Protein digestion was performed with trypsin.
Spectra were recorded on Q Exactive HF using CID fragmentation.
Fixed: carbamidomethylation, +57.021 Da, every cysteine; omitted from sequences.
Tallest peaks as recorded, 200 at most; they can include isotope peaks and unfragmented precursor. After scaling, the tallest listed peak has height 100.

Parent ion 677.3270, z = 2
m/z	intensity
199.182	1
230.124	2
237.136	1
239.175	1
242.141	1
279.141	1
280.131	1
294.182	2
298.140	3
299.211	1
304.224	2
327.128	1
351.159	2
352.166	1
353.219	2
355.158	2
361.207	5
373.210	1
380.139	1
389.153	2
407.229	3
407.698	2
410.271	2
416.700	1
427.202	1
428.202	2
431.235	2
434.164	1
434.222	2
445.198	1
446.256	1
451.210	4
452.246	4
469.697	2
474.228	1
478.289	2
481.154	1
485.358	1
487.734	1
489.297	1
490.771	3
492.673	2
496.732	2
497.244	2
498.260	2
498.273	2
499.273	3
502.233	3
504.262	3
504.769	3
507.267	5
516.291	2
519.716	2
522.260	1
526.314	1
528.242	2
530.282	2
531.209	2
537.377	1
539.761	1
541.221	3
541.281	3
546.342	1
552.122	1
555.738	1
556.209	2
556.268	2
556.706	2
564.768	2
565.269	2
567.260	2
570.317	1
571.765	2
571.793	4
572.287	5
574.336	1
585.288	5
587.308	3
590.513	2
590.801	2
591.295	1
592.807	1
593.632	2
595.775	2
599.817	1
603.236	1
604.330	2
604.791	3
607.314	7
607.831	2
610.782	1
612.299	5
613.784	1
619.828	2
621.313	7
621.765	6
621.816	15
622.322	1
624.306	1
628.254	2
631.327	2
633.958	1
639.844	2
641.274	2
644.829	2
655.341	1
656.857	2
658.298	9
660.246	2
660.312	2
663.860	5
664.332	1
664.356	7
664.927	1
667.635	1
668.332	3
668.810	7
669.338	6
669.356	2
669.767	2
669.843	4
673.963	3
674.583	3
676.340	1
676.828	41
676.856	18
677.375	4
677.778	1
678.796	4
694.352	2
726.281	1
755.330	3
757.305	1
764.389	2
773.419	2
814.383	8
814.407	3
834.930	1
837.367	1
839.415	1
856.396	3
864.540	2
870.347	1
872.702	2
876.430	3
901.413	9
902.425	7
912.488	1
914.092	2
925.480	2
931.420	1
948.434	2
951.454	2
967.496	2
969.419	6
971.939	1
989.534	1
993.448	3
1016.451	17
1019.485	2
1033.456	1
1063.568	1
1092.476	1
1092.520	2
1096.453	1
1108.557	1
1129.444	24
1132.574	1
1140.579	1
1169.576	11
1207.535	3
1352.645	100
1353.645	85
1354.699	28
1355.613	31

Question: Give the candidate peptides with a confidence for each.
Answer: [Gln->pyro-Glu]-QLLDSGVCHVDK
How sure: high, 99%

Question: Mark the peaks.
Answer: 361.207 (y3) | 498.273 (y4) | 658.298 (y5) | 814.383 (y7) | 407.698 (y7 2+) | 901.413 (y8) | 451.210 (y8 2+) | 1016.451 (y9) | 565.269 (y10 2+) | 621.816 (y11 2+) | 856.396 (b8) | 993.448 (b9) | 1092.520 (b10) | 1207.535 (b11) | 641.274 (y5-NH3) | 556.268 (y10-H2O 2+) | 522.260 (b5-H2O) | 668.332 (parent-H2O 2+) | 668.810 (parent-NH3 2+) | 1353.645 (parent) | 622.322 (y11 2+ 13C)

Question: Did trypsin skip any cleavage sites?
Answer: No site was missed.

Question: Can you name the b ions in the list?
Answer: b8, b9, b10 and b11.